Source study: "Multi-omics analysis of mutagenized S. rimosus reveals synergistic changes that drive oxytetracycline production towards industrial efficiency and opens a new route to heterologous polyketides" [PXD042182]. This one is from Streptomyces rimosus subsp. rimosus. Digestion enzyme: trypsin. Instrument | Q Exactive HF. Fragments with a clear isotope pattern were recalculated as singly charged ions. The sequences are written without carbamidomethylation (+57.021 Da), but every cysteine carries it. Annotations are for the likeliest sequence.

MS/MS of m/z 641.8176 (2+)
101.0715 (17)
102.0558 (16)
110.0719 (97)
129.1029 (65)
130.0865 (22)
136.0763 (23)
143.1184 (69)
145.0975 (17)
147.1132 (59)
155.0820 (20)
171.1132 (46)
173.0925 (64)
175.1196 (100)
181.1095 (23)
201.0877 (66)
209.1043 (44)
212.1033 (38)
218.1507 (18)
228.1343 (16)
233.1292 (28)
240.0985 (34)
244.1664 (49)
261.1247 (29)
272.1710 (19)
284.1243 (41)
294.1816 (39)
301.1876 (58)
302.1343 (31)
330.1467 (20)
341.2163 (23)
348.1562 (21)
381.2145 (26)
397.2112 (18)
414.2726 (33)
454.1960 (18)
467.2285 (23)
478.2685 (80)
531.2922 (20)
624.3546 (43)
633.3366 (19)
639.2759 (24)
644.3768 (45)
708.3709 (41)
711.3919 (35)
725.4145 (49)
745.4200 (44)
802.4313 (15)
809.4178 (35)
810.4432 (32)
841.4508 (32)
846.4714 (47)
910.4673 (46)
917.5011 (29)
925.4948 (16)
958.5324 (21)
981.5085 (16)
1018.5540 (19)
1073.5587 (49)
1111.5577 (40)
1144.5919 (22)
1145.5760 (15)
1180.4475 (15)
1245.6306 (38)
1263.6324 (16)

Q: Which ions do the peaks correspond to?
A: {"175.1196": "y1 +R", "708.3709": "y6", "809.4178": "y7 +T", "910.4673": "y8 +T", "981.5085": "y9 +A", "201.0877": "b2 +AE", "302.1343": "b3 +T", "644.3768": "y6-CH4SO", "745.4200": "y7-CH4SO", "846.4714": "y8-CH4SO", "917.5011": "y9-CH4SO", "1018.5540": "y10-CH4SO", "284.1243": "b3-H2O", "173.0925": "a2", "102.0558": "imm. E"}

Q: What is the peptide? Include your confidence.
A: AETATTSSLVM(ox)R, probability 99%

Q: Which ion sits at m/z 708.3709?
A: m/z 708.3709 represents y6, namely the last 6 residues (SSLVMR), charge 1+.